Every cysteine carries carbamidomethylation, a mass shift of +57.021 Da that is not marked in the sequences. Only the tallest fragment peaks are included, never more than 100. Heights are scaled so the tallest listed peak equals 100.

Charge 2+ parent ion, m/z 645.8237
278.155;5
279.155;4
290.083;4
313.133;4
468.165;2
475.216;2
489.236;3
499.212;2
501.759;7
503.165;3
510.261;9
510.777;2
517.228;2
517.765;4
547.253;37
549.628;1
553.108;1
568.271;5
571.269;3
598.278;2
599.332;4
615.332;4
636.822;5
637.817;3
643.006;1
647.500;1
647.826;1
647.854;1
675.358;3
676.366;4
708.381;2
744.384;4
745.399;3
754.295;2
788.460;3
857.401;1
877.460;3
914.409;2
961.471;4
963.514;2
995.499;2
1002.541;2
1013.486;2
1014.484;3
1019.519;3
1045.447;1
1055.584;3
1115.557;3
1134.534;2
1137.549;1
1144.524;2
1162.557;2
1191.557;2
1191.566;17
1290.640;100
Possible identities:
- VGDGSSLKPGDMK	99%
Modifications: none
Calculated mass: 1289.6286 Da
Error: +3.3 ppm
Matched intensity: 63%
Cleavages seen: 7 of 12
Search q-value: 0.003
Protein's organism: Flavobacterium johnsoniae
Cleavage: one end was not made by the enzyme
Peak assignments:
1290.640	parent
547.253	y5
1191.566	y12
510.261	y10^2
278.155	y2
636.822	parent-H2O^2
744.384	b8
675.358	y6
1019.519	y10
1013.486	b11
1144.524	b12
598.278	b7-H2O
1134.534	y11

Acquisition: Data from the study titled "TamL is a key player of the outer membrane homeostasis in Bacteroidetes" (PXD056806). Species: Flavobacterium johnsoniae. Conditions of this sample: medium: CYE medium. Proteolysis was carried out with trypsin. Spectra from timsTOF Pro.